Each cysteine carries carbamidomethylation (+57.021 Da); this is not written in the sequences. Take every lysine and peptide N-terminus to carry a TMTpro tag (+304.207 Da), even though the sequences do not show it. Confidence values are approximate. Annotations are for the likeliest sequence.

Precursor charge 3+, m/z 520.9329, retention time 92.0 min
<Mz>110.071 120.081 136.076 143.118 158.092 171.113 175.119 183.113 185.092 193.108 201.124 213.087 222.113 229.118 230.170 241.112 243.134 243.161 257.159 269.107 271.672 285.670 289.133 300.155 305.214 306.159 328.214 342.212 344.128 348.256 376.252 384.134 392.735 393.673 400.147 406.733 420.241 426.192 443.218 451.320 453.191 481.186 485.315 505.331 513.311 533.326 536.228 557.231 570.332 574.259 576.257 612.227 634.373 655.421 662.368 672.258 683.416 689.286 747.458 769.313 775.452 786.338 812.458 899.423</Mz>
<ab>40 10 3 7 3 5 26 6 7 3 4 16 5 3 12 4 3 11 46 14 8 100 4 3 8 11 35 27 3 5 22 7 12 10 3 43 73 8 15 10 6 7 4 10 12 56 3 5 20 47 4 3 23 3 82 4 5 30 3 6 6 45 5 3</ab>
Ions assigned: 175.119 y1 +R, 306.159 y2 +M, 443.218 y3 +H, 222.113 y3^2+, 574.259 y4 +M, 689.286 y5 +D, 786.338 y6 +P, 393.673 y6^2+, 899.423 y7 +L, 420.241 b1 +D, 533.326 b2 +L, 662.368 b3 +E, 775.452 b4 +L, 158.092 y1-NH3, 289.133 y2-NH3, 426.192 y3-NH3, 557.231 y4-NH3, 672.258 y5-NH3, 769.313 y6-NH3, 505.331 a2, 634.373 a3, 747.458 a4, 185.092 int(PD-CO), 213.087 int(PD), 241.112 int(MH-CO), 243.134 int(LE), 269.107 int(MH), 344.128 int(PDM), 384.134 int(DMH), 400.147 int(MHM), 481.186 int(PDMH), 612.227 int(PDMHM), 110.071 imm H, 305.214 cleaved tag
Peptide call: DLELPDMHMR
How sure: near certain, 99%
Not ruled out: none found
Modifications: only the fixed ones; Error: +0.5 ppm; Intensity explained: 57%; Bonds covered: 9 of 9; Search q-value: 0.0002; Neutral mass: 1559.777 Da; Residues the ladder does not order: none

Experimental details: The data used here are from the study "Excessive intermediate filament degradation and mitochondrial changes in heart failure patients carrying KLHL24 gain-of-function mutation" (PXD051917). Sampled organism(s): Homo sapiens. Proteins were cut into peptides with trypsin. Which instrument and fragmentation? Orbitrap Exploris 480 and HCD.